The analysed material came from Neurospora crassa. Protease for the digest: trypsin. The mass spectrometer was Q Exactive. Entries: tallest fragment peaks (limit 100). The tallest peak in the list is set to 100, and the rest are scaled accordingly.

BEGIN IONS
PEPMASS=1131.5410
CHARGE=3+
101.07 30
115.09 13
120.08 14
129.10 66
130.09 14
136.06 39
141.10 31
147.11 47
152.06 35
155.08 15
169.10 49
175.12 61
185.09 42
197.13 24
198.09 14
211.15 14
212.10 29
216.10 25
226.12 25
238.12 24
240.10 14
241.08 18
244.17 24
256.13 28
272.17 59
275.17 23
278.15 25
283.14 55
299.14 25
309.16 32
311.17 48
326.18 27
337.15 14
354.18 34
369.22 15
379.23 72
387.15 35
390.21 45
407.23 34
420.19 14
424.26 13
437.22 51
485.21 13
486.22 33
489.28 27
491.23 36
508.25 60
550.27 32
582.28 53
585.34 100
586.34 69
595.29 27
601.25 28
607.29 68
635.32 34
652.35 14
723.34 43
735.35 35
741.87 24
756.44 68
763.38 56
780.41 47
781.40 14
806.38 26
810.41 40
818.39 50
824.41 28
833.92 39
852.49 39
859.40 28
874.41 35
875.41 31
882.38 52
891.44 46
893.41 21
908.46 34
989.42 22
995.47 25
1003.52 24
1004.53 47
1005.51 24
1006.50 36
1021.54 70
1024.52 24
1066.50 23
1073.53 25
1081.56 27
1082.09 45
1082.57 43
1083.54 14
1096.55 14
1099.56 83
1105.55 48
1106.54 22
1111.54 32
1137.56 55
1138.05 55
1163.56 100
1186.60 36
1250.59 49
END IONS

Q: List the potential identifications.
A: QLS(ph)IGNGQQIPGPGQASQTSLSPAIM(ox)QGGSQMK, probability 98%

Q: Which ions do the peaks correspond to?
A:
- a1, 101.07
- y1-H2O, 129.10
- y1-NH3, 130.09
- y1, 147.11
- int(GPG), 212.10
- y4-H2O²⁺, 238.12
- int(SPA), 256.13
- y2, 278.15
- int(PGQ), 283.14
- int(PGPG), 309.16
- b3-H3PO4, 311.17
- int(PGQA), 354.18
- int(LSPA), 369.22
- b4-H3PO4, 424.26
- int(PGPGQ), 437.22
- int(PGPGQA), 508.25
- y5, 550.27
- y11²⁺, 582.28
- y6, 607.29
- b7-H3PO4, 652.35
- y7, 735.35
- b8-H3PO4, 780.41
- y8-CH4SO, 818.39
- y17-NH3²⁺, 875.41
- y8, 882.38
- b9-H3PO4, 908.46
- b9-NH3, 989.42
- y9, 995.47
- b10-H3PO4, 1021.54
- y10, 1066.50
- y11-CH4SO, 1099.56
- y23-CH4SO²⁺, 1105.55
- y23²⁺, 1137.56
- y11, 1163.56
- y12-CH4SO, 1186.60
- y12, 1250.59

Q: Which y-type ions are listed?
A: y1, y2, y5, y6, y7, y8, y9, y10, y11, y12 and y23.

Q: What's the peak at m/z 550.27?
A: The peak at m/z 550.27 comes from y5, that is, the last 5 residues (GSQMK), charge 1+.